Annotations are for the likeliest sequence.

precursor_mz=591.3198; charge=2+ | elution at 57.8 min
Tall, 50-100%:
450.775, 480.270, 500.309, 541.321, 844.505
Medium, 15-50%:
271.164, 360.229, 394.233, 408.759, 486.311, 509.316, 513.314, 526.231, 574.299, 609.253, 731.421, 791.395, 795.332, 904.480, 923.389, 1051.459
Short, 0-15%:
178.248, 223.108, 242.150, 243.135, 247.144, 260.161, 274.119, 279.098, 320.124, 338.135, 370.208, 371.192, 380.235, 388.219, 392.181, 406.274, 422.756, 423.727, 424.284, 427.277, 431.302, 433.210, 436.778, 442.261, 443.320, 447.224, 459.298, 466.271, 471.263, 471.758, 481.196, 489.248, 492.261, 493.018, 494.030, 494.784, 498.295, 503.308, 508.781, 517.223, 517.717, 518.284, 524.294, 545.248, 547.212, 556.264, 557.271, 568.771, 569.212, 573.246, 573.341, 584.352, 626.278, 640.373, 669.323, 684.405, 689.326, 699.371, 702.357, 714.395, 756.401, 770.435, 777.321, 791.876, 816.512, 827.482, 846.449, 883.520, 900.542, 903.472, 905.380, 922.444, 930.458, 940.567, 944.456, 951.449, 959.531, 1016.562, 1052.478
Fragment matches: 223.108 [y2 +GF] | 338.135 [y3 +D] | 669.323 [y6 +AFI] | 513.314 [b4] | 584.352 [b5 +A] | 731.421 [b6 +F] | 844.505 [b7 +I] | 422.756 [b7++] | 959.531 [b8 +D] | 480.270 [b8++] | 1016.562 [b9 +G] | 508.781 [b9++] | 320.124 [y3-H2O] | 433.210 [y4-H2O] | 714.395 [b6-NH3] | 827.482 [b7-NH3] | 471.263 [b8-H2O++] | 471.758 [b8-NH3++] | 816.512 [a7] | 447.224 [internal-LDAF]
Possible identities:
1. KRLDAFIDGF [0.99]
PTMs: none
Molecular formula: C55H84N14O15
Error: +0.8 ppm
Share of listed intensity explained: 28%
Bonds covered: 6 of 9
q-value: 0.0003
Observed mass: 1180.625 Da
Residues the ladder does not order: K1-D4

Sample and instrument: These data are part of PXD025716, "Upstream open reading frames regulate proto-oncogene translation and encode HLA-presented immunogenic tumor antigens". Derived from Homo sapiens. Digestion protocol: none (no protease). Dissociation method: CID.